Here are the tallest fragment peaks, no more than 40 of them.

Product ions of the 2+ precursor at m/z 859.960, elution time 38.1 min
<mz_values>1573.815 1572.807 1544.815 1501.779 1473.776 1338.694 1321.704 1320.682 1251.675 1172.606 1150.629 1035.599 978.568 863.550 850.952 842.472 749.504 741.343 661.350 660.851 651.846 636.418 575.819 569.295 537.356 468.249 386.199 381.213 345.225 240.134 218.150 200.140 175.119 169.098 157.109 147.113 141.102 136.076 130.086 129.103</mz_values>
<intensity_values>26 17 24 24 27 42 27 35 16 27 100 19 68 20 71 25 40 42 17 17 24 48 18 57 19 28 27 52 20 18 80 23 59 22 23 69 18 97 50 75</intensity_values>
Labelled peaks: 147.11 -> y1, 218.15 -> y2, 381.21 -> y3, 468.25 -> y4, 569.30 -> y5, 741.34 -> y7, 537.36 -> b5, 636.42 -> b6, 749.50 -> b7, 863.55 -> b8, 978.57 -> b9, 1035.60 -> b10, 1150.63 -> b11, 575.82 -> b11(2+), 1251.68 -> b12, 1338.69 -> b13, 1501.78 -> b14, 1572.81 -> b15, 129.10 -> y1-H2O, 130.09 -> y1-NH3, 200.14 -> y2-H2O, 1544.82 -> y15-H2O, 1320.68 -> b13-H2O, 660.85 -> b13-H2O(2+), 661.35 -> b13-NH3(2+), 1473.78 -> a14, 850.95 -> p-H2O(2+), 141.10 -> internal PA-CO, 169.10 -> internal PA, 136.08 -> Imm-Y, 1573.82 -> b15 13C
Candidate sequences:
* RPALVVLNDGDTSYAK (99%)
Modifications: none
Formula: C75H123N21O25
Calculated monoisotopic mass: 1717.8999 Da
Bond coverage: 11 of 15
Neutral mass: 1717.905 Da
Stretches of unproven order: R1-V5

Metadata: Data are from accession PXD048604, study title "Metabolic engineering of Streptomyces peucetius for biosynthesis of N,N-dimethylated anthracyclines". The sample was taken from Streptomyces peucetius subsp. caesius. Protein digestion was performed with trypsin. Setup: Q Exactive HF, HCD.